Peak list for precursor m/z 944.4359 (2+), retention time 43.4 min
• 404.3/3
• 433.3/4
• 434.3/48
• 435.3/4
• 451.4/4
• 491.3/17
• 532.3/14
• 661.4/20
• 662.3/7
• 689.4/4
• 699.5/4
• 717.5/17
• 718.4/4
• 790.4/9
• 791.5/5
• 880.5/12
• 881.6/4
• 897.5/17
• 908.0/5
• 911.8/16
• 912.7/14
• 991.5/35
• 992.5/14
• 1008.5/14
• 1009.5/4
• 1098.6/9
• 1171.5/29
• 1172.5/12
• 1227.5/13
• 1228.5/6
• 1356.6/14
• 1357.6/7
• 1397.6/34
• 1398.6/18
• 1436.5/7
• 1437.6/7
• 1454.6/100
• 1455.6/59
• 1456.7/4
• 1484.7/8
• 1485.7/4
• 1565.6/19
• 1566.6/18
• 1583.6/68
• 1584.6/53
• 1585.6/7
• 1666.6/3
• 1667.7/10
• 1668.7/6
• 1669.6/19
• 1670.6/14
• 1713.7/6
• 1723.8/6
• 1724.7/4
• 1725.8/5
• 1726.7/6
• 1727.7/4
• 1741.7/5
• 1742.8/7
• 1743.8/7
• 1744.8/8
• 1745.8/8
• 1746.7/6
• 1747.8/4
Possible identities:
1. [+304.2054]-EGPEYW[+31.9898]EEQTQR | 0.90
Modified residues: an iTRAQ 8-plex tag on the N-terminus and dioxidation on W6
Monoisotopic mass: 1886.8589 Da
Matched intensity: 61%
Cleavages seen: 9 of 11
Measured neutral mass: 1886.857 Da
Residues whose order the peaks leave open: P3-E4, T10-Q11
Explained peaks: y11 = 1454.6, y11 isotope = 1455.6, b1 = 434.3, y7-NH3 = 991.5, y10 = 1397.6, y8 = 1171.5, y5 = 661.4, y10 isotope = 1398.6, b2 = 491.3, b4 = 717.5, y4 = 532.3, y7-NH3 isotope = 992.5, y7 = 1008.5, b8 = 1356.6, b7 = 1227.5, y8 isotope = 1172.5, b5 = 880.5, y6 = 790.4, b6 = 1098.6, b9 = 1484.7, b8 isotope = 1357.6, y11-NH3 = 1437.6, y5 isotope = 662.3, b7 isotope = 1228.5, b11 = 1713.7, y6 isotope = 791.5, b1 isotope = 435.3, a4 = 689.4, y7 isotope = 1009.5, b9 isotope = 1485.7, b4 isotope = 718.4, b5 isotope = 881.6, y3 = 404.3

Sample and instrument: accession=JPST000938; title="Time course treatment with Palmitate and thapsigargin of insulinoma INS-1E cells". Sample source (organism): Rattus rattus. Recorded for this sample: material: INS-1E insulinoma cells; strain: INS-1E. Enzyme: trypsin. The peptide ions were fragmented by CID; the mass spectrometer was LTQ Orbitrap Velos. MS2 resolution: low (0.5 m/z tolerance).